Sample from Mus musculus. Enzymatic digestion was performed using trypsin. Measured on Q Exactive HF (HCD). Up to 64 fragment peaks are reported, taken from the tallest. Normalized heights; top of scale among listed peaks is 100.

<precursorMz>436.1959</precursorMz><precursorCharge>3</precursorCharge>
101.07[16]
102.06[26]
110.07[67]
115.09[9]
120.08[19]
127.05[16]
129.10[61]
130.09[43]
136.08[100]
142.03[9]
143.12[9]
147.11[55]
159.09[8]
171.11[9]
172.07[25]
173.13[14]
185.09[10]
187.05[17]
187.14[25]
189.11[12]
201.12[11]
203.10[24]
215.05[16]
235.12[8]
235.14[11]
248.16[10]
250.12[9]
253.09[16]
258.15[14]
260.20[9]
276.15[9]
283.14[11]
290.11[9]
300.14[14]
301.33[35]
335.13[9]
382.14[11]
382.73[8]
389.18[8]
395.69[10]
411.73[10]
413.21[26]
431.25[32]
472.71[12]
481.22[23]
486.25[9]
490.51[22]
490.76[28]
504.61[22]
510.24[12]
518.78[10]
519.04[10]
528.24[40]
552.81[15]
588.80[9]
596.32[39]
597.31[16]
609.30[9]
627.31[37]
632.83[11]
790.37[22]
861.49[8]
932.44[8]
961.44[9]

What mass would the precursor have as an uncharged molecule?
First m/z − 1.00728, then × 3: 1305.566 Da.

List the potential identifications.
- ECIGNYVDHEK 0.99

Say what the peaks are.
136.08 Imm-Y | 110.07 Imm-H | 129.10 y1-H2O | 147.11 y1 | 130.09 y1-NH3 | 528.24 y4 | 627.31 y5 | 102.06 a1 | 413.21 y3 | 172.07 internal GN | 481.22 y8²⁺ | 790.37 y6 | 253.09 internal DH | 215.05 b2-H2O | 258.15 y2-H2O | 472.71 y8-NH3²⁺ | 510.24 y4-H2O | 382.14 internal DHE | 395.69 y6²⁺ | 609.30 y5-H2O | 276.15 y2 | 335.13 internal GNY | 171.11 internal IG | 961.44 y8 | 143.12 internal IG-CO